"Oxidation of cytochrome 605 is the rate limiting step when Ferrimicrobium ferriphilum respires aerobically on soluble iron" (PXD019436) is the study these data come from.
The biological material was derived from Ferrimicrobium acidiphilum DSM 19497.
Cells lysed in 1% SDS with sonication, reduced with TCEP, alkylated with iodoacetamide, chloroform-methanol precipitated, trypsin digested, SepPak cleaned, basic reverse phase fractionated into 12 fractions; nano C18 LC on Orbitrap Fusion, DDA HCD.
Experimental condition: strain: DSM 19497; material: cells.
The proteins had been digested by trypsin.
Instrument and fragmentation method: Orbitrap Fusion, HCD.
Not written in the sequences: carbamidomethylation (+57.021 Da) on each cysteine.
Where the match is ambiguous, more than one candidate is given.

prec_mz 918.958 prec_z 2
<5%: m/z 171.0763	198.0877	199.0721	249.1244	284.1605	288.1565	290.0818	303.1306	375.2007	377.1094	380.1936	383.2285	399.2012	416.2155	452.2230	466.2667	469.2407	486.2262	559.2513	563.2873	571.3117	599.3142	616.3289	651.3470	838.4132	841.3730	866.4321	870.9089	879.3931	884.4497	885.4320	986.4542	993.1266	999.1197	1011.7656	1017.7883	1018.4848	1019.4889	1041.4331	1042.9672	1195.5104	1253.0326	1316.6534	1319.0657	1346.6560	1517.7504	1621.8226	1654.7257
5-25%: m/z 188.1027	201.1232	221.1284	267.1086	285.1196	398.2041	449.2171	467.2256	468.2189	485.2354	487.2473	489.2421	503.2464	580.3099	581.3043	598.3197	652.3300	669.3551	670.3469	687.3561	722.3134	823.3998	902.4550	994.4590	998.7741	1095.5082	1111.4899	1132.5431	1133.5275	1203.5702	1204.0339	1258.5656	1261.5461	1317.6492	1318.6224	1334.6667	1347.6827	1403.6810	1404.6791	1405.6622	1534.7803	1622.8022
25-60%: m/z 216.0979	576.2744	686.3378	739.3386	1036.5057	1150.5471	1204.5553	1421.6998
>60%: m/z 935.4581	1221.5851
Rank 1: NTSLSLANTPVYSNNNK
Est. probability: 0.99
Also possible: none close
PTMs: none; Molecular formula: C77H125N23O29; Organism: Ferrimicrobium acidiphilum
Peak annotations:
188.1027  a2
198.0877  b2-18
199.0721  b2-17
201.1232  int SL
216.0979  b2
285.1196  b3-18
288.1565  int SLS
303.1306  b3
375.2007  y3
398.2041  b4-18
416.2155  b4
485.2354  b5-18
486.2262  b5-17
489.2421  y4
503.2464  b5
559.2513  y5-17
576.2744  y5
598.3197  b6-18
616.3289  b6
669.3551  b7-18
670.3469  b7-17
722.3134  y6-17
739.3386  y6
838.4132  y7
884.4497  b9-18
885.4320  b9-17
902.4550  b9
935.4581  y8
1018.4848  y9-18
1019.4889  y9-17
1036.5057  y9
1132.5431  y10-18
1133.5275  y10-17
1150.5471  y10
1203.5702  y11-18
1204.5553  y11-17
1221.5851  y11
1316.6534  y12-18
1317.6492  y12-17
1334.6667  y12
1403.6810  y13-18
1404.6791  y13-17
1421.6998  y13
1517.7504  y14-17
1534.7803  y14
1621.8226  y15